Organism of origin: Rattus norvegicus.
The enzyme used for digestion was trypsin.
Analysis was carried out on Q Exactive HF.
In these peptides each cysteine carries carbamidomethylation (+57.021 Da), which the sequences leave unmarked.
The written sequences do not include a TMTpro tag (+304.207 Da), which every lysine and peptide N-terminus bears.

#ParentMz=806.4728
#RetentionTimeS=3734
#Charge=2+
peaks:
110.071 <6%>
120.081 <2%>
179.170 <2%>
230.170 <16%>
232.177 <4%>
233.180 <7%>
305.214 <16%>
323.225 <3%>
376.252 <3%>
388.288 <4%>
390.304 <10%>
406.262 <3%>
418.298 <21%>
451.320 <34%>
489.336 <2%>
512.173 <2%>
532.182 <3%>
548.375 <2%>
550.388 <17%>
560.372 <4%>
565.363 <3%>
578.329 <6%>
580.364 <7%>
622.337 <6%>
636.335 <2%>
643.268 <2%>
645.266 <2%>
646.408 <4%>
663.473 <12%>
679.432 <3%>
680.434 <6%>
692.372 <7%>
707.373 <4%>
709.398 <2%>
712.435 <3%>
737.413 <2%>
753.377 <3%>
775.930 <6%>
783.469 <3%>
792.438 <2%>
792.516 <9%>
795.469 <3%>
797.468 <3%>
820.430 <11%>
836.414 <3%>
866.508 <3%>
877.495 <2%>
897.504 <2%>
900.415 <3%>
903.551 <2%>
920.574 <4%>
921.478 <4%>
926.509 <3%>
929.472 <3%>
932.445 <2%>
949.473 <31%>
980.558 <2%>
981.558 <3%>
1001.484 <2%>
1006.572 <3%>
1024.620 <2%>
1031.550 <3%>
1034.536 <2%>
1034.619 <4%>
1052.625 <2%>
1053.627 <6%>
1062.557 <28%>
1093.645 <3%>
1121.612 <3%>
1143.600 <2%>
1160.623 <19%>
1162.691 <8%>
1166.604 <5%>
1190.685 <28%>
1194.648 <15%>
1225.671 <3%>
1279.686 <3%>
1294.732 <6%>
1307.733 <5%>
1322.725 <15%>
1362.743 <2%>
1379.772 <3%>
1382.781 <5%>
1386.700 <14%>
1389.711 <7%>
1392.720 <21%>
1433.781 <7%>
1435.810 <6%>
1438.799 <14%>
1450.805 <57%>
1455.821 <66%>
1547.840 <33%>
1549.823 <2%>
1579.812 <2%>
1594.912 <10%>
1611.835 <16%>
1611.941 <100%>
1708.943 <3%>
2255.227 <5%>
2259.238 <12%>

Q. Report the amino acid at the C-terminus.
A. K = lysine.

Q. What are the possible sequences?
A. {"ICNQEIVK": "99%"}

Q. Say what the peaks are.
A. y1 +K = 451.320, y2 +V = 550.388, y3 +I = 663.473, y4 +E = 792.516, y5 +Q = 920.574, y6 +N = 1034.619, y7 +C = 1194.648, b1 +I = 418.298, b2 +C = 578.329, b3 +N = 692.372, b4 +Q = 820.430, b5 +E = 949.473, b6 +I = 1062.557, y5-NH3 = 903.551, b5-NH3 = 932.445, a1 = 390.304, a4 = 792.438, a5 = 921.478, p-H2O^2 = 797.468, p = 1611.941, int(CNQE) = 532.182, cleaved tag = 305.214

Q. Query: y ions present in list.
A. y1, y2, y3, y4, y5, y6 and y7.

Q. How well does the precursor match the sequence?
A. The theoretical value, m/z 806.4728, yields a relative error of 0.0 ppm.

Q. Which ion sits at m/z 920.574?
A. It is y5 at m/z 920.574: the last 5 residues (QEIVK), charge 1+.

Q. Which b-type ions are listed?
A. b1, b2, b3, b4, b5 and b6.